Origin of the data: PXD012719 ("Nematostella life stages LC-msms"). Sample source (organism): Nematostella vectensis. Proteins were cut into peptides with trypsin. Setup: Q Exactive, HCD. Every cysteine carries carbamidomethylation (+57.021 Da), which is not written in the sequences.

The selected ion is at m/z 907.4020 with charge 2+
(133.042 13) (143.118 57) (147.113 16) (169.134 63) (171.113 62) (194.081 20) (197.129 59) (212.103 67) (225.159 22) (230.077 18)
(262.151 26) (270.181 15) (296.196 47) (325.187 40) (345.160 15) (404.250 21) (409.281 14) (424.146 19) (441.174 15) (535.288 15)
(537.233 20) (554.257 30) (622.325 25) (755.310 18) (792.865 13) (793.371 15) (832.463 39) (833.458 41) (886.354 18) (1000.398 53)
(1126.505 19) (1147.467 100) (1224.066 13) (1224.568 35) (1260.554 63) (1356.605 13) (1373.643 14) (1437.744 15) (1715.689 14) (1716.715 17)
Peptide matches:
1. DNPNLLFNMCGFESR [0.99]
Modifications: only the fixed ones | Formula: C77H116N22O25S2 | Theoretical neutral mass: 1812.7923 Da | Error: -1.6 ppm | Share of listed intensity explained: 41% | Bonds covered: 8 of 14 | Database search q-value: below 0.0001 | Source protein: MPN domain-containing protein (NEMVEDRAFT_v1g185061, A7S335) | Neutral mass: 1812.789 Da
Marked peaks: {"133.042": "imm(C(cam))", "230.077": "b2", "262.151": "y2", "325.187": "int PNL", "424.146": "b4-NH3", "441.174": "b4", "537.233": "b5-NH3", "554.257": "b5", "755.310": "y6", "792.865": "y13²⁺", "793.371": "y13²⁺ M+1", "886.354": "y7", "1000.398": "y8", "1147.467": "y9", "1260.554": "y10", "1356.605": "y11-NH3", "1373.643": "y11"}